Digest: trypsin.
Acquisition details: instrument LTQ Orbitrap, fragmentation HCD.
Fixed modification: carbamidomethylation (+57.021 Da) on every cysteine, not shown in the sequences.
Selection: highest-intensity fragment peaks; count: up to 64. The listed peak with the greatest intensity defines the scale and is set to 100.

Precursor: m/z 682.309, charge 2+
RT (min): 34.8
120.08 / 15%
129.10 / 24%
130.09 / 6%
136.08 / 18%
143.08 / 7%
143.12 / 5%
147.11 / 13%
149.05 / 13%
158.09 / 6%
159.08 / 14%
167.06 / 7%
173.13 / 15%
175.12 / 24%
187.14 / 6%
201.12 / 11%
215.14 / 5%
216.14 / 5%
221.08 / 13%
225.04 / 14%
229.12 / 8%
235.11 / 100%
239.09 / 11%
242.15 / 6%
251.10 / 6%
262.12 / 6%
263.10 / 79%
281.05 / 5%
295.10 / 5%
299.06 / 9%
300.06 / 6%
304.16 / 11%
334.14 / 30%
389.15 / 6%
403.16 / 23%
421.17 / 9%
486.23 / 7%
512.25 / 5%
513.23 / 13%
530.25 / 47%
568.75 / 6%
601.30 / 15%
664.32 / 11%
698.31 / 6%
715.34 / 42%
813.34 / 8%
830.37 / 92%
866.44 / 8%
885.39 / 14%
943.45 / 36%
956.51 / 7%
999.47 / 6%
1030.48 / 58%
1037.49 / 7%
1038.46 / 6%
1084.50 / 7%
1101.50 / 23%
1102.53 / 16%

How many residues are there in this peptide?
Residues: 12.

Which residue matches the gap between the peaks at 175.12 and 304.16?
Taking the difference yields 129.04, in agreement with glutamate (E), residue mass 129.04.

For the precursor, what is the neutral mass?
Neutral mass = 2 × (m/z − 1.00728) = 1362.603 Da.

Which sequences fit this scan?
DFASIDNAPEER (confident, 99%)

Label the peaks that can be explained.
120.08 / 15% imm. F
129.10 / 24% unknown
130.09 / 6% unknown
136.08 / 18% unknown
143.08 / 7% unknown
143.12 / 5% unknown
147.11 / 13% unknown
149.05 / 13% unknown
158.09 / 6% y1-NH3
159.08 / 14% int(AS)
167.06 / 7% unknown
173.13 / 15% int(SI-CO)
175.12 / 24% y1
187.14 / 6% unknown
201.12 / 11% int(SI)
215.14 / 5% unknown
216.14 / 5% unknown
221.08 / 13% unknown
225.04 / 14% unknown
229.12 / 8% int(ID)
235.11 / 100% a2
239.09 / 11% unknown
242.15 / 6% unknown
251.10 / 6% unknown
262.12 / 6% unknown
263.10 / 79% b2
281.05 / 5% unknown
295.10 / 5% unknown
299.06 / 9% unknown
300.06 / 6% unknown
304.16 / 11% y2
334.14 / 30% b3
389.15 / 6% unknown
403.16 / 23% b4-H2O
421.17 / 9% b4
486.23 / 7% unknown
512.25 / 5% unknown
513.23 / 13% y4-NH3
530.25 / 47% y4
568.75 / 6% unknown
601.30 / 15% y5
664.32 / 11% unknown
698.31 / 6% y6-NH3
715.34 / 42% y6
813.34 / 8% y7-NH3
830.37 / 92% y7
866.44 / 8% unknown
885.39 / 14% unknown
943.45 / 36% y8
956.51 / 7% unknown
999.47 / 6% unknown
1030.48 / 58% y9
1037.49 / 7% unknown
1038.46 / 6% unknown
1084.50 / 7% unknown
1101.50 / 23% unknown
1102.53 / 16% unknown

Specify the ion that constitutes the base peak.
m/z: 235.11 | Ion: a2 | Description: the first 2 residues (DF), charge 1+, minus CO

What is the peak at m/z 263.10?
m/z: 263.10 | Ion: b2 | Description: the first 2 residues (DF), charge 1+